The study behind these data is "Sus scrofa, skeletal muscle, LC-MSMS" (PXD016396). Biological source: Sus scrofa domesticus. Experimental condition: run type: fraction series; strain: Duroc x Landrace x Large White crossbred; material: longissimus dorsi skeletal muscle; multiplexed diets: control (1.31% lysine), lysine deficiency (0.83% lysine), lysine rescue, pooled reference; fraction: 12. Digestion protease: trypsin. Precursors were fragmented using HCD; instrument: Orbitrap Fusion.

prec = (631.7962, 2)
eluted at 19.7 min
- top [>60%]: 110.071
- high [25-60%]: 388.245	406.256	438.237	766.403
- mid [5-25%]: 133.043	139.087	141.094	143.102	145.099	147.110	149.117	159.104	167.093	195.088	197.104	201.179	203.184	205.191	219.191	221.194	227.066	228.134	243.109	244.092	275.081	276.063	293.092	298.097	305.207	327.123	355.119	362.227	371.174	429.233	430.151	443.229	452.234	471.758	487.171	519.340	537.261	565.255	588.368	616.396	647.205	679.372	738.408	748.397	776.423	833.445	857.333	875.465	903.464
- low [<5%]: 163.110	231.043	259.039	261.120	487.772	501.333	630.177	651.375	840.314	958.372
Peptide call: [iTRAQ8plex]-TPLC[Carbamidomethyl]GHC[Carbamidomethyl]N
Confidence: 98%
Mods: an iTRAQ 8-plex tag on the N-terminus, carbamidomethylation on C4 and carbamidomethylation on C7
Molecular formula: C44[13C]7H83N16[15N]O16S2
Error: -5.7 ppm
Intensity explained: 40%
Neutral mass: 1261.578 Da
Specificity: one end was not made by the enzyme
Order not shown by the fragments: P2-L3, C7-N8
Ion assignments:
- y(2), 293.092
- y(3), 430.151
- y(4), 487.171
- y(4)^2, 244.092
- y(5), 647.205
- y(7), 857.333
- b(1), 406.256
- b(3), 616.396
- b(4), 776.423
- b(5), 833.445
- y(2)-H2O, 275.081
- y(2)-NH3, 276.063
- y(5)-NH3, 630.177
- y(7)-NH3, 840.314
- int. C[Carbamidomethyl]GH, 355.119
- int. PLC[Carbamidomethyl], 371.174
- int. PLC[Carbamidomethyl]GH, 565.255
- imm H, 110.071
- imm C(cam), 133.043